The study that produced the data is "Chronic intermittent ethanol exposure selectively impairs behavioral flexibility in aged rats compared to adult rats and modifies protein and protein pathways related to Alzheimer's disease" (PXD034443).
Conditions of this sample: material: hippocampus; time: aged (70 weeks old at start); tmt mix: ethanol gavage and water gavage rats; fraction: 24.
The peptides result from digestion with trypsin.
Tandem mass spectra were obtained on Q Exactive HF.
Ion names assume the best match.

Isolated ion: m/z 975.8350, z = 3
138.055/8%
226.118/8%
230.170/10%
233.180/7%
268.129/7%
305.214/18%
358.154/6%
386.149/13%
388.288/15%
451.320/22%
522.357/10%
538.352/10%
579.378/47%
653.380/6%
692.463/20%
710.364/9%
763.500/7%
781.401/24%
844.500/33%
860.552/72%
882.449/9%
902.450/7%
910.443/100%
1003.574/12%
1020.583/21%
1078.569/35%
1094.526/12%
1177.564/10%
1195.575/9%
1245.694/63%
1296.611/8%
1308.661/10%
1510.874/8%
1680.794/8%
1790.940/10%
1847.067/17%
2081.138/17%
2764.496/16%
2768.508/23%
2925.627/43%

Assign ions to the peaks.
451.32 = y1, 522.36 = y2, 579.38 = y3, 692.46 = y4, 763.50 = y5, 860.55 = y6, 1020.58 = y7, 1245.69 = y10, 710.36 = b5, 781.40 = b6, 910.44 = b7, 1094.53 = b9, 1195.58 = b10, 1308.66 = b11, 1680.79 = b17, 1177.56 = b10-H2O, 882.45 = a7, 226.12 = internal PGA, 386.15 = internal PGAC(cam), 305.21 = whole tag

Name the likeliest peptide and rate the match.
(tmtpro)-SSSSGAEPSTLGGGGGSPGAC(cam)PALGAK(tmtpro)
ID confidence: 99%
Runners-up: -

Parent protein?
Reticulon-3 (Rtn3, Q6RJR6), residues 15 to 41.